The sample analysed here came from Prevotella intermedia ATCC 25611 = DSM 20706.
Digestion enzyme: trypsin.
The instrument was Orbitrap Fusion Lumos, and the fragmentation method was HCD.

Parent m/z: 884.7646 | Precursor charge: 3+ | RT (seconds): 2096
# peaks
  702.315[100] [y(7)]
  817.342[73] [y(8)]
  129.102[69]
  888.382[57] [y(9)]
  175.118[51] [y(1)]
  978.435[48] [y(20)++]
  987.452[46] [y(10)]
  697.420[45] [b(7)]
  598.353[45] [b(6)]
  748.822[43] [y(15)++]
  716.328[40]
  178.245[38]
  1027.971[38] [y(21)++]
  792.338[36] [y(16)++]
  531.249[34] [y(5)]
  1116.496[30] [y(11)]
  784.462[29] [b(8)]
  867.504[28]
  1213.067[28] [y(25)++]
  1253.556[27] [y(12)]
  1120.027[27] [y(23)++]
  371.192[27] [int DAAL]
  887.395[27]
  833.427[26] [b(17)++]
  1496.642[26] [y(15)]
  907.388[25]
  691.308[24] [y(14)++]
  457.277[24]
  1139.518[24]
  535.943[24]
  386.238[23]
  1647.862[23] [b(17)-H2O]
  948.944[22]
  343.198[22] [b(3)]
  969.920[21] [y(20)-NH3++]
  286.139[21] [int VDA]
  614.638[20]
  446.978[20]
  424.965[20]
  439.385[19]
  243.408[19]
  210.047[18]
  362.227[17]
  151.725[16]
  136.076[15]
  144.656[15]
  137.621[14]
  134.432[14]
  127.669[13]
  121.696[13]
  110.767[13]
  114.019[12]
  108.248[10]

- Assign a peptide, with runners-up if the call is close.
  {"KVDAALVSATLSDGAHEVAN[+0.9840]GNPSGDR": "99%"}

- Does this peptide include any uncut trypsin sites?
  Yes: after K1 (1 in all).

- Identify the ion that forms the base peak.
  The identity of the m/z 702.315 peak is y(7): the last 7 residues (GNPSGDR), charge 1+.